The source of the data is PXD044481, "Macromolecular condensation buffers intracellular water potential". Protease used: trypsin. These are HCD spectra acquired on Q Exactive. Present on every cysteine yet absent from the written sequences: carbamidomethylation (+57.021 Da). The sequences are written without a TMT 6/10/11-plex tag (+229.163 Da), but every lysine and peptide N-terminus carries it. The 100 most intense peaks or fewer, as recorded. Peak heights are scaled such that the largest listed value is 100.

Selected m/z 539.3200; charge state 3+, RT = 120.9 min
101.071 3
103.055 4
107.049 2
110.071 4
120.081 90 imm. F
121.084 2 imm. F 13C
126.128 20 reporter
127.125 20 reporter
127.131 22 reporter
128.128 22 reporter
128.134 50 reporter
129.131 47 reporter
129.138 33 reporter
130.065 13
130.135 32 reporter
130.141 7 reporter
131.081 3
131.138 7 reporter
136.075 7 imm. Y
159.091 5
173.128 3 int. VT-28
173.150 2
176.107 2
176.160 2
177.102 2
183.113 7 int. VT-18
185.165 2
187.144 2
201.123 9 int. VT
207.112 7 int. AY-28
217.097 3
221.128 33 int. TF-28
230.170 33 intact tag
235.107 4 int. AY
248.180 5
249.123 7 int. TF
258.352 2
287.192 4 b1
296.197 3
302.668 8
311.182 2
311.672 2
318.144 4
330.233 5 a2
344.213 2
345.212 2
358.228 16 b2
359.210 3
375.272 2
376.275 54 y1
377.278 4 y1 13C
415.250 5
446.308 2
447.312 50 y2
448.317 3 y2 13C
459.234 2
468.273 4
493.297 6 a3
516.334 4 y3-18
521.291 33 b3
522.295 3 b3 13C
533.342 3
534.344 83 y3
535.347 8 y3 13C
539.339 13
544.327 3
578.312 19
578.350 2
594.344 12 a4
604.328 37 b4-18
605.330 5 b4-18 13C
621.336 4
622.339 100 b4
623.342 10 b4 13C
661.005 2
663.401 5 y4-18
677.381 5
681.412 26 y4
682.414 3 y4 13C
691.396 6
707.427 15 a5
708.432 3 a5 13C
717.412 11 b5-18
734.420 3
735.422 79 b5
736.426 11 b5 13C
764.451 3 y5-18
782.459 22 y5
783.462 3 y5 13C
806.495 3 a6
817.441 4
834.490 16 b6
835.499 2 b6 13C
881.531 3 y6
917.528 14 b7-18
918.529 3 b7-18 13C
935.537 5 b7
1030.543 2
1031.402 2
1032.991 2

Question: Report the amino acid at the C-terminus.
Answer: Residue: lysine (K).

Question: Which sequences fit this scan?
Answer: GAYTLVTFSAK
P(correct): 0.99

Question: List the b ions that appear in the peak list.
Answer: b1, b2, b3, b4, b5, b6 and b7.

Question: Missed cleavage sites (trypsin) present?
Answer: None.

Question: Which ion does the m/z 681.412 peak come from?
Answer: Assignment for m/z 681.412: y4, i.e. the last 4 residues (FSAK), charge 1+.

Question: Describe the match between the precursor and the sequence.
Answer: The calculated value is m/z 539.3202, and the resulting error is -0.3 ppm.